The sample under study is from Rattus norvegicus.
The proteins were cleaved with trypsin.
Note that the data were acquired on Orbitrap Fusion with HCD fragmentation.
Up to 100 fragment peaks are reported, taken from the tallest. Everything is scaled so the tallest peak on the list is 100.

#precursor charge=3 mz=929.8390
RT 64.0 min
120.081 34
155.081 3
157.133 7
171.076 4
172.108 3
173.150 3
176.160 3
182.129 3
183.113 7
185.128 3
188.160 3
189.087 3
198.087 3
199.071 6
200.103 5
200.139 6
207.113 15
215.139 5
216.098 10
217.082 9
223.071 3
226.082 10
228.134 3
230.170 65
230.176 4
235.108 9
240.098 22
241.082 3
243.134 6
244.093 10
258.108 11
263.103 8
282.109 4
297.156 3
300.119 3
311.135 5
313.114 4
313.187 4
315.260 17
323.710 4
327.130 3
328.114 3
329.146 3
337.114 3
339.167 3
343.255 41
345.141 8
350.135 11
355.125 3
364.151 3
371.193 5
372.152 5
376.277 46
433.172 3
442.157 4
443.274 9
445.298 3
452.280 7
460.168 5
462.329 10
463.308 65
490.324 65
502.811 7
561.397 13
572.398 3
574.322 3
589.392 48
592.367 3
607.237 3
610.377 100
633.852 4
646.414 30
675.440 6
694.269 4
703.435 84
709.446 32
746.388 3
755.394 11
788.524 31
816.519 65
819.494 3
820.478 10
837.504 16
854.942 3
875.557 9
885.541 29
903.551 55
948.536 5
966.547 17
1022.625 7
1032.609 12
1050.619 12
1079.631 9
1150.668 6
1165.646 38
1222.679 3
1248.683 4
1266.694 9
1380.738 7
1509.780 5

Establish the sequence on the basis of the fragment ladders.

Precursor at m/z 929.8390 and 3+, hence neutral mass 2786.495 Da.

Series: y; read from: C-terminus; start: water plus a proton (19.018):
y1 376.277: +357.259 = K(+229.16)
y2 463.308: +87.031 = S
y3 610.377: +147.069 = F
y4 709.446: +99.069 = V
y5 837.504: +128.058 = Q
y6 966.547: +129.043 = E
y7 1079.631: +113.084 = L/I
y8 1150.668: +71.037 = A
From the last y ion up to MH+: 1636.83 = a gap (residues unknown)

With a proton (1.007) as the starting point, the b ladder from the N-terminus reads:
b1 343.255: +342.248 = L/I with the terminal +229.16
b2 490.324: +147.069 = F
b3 589.392: +99.068 = V
b4 646.414: +57.022 = G
b5 703.435: +57.021 = G
b6 816.519: +113.084 = L/I
b7 903.551: +87.032 = S
b8 1050.619: +147.068 = F
b9 1165.646: +115.027 = D
b10 1266.694: +101.048 = T
b11 1380.738: +114.044 = N
b12 1509.780: +129.042 = E

From b 1509.780, y 1150.668 and the neutral mass: 128.06 = Q

[TMT6plex]-LFVGGLSFDTNEQALEQVFSK[TMT6plex] matches; calculated mass 2786.490 Da. The ladders do not distinguish L from I.

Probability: 99%
Fragment assignments:
m/z 120.081: F immonium
m/z 157.133: internal AL-28
m/z 172.108: internal QA-28
m/z 185.128: internal AL
m/z 189.087: internal DT-28
m/z 198.087: internal TN-18
m/z 199.071: internal DT-18
m/z 200.103: internal QA
m/z 200.139: internal QV-28
m/z 207.113: internal SF-28
m/z 215.139: internal LE-28
m/z 216.098: internal TN
m/z 217.082: internal DT
m/z 226.082: internal NE-18
m/z 228.134: internal QV
m/z 230.170: cleaved tag
m/z 235.108: internal SF
m/z 240.098: internal EQ-18
m/z 243.134: internal LE
m/z 244.093: internal NE
m/z 258.108: internal EQ
m/z 263.103: internal FD
m/z 311.135: internal EQA-18
m/z 313.187: internal QAL
m/z 315.260: a1
m/z 327.130: internal TNE-18
m/z 329.146: internal EQA
m/z 343.255: b1
m/z 345.141: internal TNE
m/z 350.135: internal SFD
m/z 364.151: internal FDT
m/z 371.193: internal LEQ
m/z 372.152: internal NEQ
m/z 376.277: y1
m/z 445.298: y2-18
m/z 460.168: internal DTNE
m/z 462.329: a2
m/z 463.308: y2
m/z 490.324: b2
m/z 561.397: a3
m/z 589.392: b3
m/z 592.367: y3-18
m/z 610.377: y3
m/z 646.414: b4
m/z 675.440: a5
m/z 703.435: b5
m/z 709.446: y4
m/z 788.524: a6
m/z 816.519: b6
m/z 819.494: y5-18
m/z 820.478: y5-17
m/z 837.504: y5
m/z 875.557: a7
m/z 885.541: b7-18
m/z 903.551: b7
m/z 948.536: y6-18
m/z 966.547: y6
m/z 1022.625: a8
m/z 1032.609: b8-18
m/z 1050.619: b8
m/z 1079.631: y7
m/z 1150.668: y8
m/z 1165.646: b9
m/z 1248.683: b10-18
m/z 1266.694: b10
m/z 1380.738: b11
m/z 1509.780: b12